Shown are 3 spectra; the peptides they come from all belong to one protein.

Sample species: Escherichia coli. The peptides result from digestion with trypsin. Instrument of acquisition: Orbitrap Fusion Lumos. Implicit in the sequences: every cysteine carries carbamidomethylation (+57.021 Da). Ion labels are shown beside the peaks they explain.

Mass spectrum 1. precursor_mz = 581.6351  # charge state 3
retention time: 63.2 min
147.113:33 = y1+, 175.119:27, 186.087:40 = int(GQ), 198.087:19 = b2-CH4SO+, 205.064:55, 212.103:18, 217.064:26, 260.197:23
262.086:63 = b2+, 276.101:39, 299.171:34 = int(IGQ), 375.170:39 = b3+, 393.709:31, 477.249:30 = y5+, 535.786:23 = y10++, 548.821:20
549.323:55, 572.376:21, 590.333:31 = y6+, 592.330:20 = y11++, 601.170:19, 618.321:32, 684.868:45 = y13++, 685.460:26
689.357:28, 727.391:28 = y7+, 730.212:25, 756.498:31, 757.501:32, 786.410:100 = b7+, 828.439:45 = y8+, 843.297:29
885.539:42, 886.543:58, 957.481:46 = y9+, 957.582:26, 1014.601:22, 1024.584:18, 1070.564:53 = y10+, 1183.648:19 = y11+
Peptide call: M(ox)NIGQILETHLGMAAK
Confidence: 99%
Other contenders: -

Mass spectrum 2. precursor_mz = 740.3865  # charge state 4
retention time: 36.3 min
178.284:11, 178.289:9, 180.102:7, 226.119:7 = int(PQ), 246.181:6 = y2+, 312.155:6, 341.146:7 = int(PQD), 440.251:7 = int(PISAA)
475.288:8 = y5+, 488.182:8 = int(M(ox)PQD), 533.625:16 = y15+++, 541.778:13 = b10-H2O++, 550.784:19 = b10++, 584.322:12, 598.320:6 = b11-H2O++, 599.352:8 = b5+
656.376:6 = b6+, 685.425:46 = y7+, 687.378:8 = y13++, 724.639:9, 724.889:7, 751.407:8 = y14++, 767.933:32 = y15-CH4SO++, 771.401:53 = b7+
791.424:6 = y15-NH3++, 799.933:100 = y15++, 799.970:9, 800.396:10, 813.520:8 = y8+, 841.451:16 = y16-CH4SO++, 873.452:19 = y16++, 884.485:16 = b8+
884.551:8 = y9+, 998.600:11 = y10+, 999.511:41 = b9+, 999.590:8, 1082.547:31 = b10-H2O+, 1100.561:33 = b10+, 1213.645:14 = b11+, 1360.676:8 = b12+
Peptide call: ERLSLGDLDTLM(ox)PQDM(ox)INAKPISAAVK
Confidence: 99%
Other contenders: -

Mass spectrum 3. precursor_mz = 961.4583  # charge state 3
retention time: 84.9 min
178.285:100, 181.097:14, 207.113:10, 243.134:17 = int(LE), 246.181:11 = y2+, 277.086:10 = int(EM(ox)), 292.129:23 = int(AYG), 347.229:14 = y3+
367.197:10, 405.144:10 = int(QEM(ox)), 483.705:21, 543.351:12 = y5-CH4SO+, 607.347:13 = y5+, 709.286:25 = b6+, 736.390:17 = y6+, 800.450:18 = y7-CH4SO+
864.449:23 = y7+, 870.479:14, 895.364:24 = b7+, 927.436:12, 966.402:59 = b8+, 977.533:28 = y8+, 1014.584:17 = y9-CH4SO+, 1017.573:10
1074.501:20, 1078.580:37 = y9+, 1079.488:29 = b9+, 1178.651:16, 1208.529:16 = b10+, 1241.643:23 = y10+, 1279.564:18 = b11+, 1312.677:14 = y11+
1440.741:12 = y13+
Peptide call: FGEM(ox)EVWALEAYGAAYTLQEM(ox)LTVK
Confidence: 99%
Other contenders: -

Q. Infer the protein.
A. DNA-directed RNA polymerase subunit beta (rpoB, P0A8V4).

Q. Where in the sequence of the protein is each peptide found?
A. ERLSLGDLDTLMPQDMINAKPISAAVK (477-503), MNIGQILETHLGMAAK (1107-1122), FGEMEVWALEAYGAAYTLQEMLTVK (1270-1294).

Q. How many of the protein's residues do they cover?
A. 68 of its 1342 residues (5%).